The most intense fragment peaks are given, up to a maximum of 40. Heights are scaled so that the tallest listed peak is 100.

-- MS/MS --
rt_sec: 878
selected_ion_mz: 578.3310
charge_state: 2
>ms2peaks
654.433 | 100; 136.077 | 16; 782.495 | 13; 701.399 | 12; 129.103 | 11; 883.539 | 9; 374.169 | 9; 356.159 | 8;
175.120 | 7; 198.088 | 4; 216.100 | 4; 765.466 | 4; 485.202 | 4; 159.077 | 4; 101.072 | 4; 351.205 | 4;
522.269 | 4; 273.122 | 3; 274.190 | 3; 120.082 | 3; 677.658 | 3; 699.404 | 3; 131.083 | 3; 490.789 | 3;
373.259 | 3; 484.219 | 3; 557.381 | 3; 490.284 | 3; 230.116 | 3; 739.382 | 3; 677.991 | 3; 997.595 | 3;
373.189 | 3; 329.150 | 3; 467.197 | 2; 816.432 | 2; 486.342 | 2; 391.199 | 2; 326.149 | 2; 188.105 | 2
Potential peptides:
- ASNTQPALVVR - 99%
Modifications: none
Formula: C49H86N16O16
Intensity explained: 73%
Neutral mass: 1154.647 Da
Residues whose order the peaks leave open: A1-S2
Fragment assignments: 101.072 imm Q; 131.083 a2; 159.077 b2; 175.120 y1; 188.105 internal NT-CO; 198.088 internal NT-H2O; 216.100 internal NT; 230.116 internal TQ; 273.122 b3; 274.190 y2; 356.159 b4-H2O; 373.259 y3; 374.169 b4; 484.219 b5-H2O; 485.202 b5-NH3; 486.342 y4; 490.284 y9-H2O++; 490.789 y9-NH3++; 557.381 y5; 654.433 y6; 765.466 y7-NH3; 782.495 y7; 883.539 y8; 997.595 y9

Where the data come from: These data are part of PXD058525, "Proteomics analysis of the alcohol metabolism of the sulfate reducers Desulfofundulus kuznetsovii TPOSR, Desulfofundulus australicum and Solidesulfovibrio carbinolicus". Recorded for this sample: material: cells; genotype: wild type; treatment: electron donor: ethanol; dose: 20 mM; medium: sulfate basal medium with cobalt and vitamin B12; time: mid-exponential phase. Digest: trypsin. Data were collected with HCD fragmentation on Orbitrap Exploris 480.